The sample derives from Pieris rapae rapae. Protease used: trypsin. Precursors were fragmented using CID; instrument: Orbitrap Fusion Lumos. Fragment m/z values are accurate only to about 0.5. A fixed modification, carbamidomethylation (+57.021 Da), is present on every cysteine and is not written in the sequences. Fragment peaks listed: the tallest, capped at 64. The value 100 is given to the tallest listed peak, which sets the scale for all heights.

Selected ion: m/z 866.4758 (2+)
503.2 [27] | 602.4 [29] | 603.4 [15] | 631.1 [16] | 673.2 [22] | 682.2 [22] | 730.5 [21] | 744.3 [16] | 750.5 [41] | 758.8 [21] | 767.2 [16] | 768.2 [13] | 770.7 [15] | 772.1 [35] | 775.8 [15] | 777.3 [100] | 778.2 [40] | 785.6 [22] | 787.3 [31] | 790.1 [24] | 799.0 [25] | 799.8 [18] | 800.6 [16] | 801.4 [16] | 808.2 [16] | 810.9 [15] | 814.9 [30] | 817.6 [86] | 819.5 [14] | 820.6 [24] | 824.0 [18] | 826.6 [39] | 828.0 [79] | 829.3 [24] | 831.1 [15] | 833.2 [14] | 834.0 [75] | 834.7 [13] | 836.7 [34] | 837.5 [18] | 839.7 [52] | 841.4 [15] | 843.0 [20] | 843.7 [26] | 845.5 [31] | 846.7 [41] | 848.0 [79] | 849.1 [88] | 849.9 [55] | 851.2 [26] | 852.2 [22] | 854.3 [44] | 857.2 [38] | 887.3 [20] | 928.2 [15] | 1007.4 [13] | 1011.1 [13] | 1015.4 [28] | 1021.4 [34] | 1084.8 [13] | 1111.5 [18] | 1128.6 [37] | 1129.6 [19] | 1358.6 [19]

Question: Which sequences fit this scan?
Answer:
1. NTSATELQTLAVTAALK | confident

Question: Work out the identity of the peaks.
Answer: 503.2 (y5); 602.4 (y6); 603.4 (y6 iso1); 673.2 (y7); 845.5 (b8); 857.2 (precursor-H2O++); 887.3 (y9); 1015.4 (y10); 1128.6 (y11); 1129.6 (y11 iso1); 1358.6 (y13)

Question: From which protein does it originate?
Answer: Uncharacterized protein (PIBRA_LOCUS8886, A0A9P0TKM6, Pieris brassicae), residues 27 to 43 (shared; other genes: 1).

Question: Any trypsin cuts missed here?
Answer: Zero.

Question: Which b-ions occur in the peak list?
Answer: b8.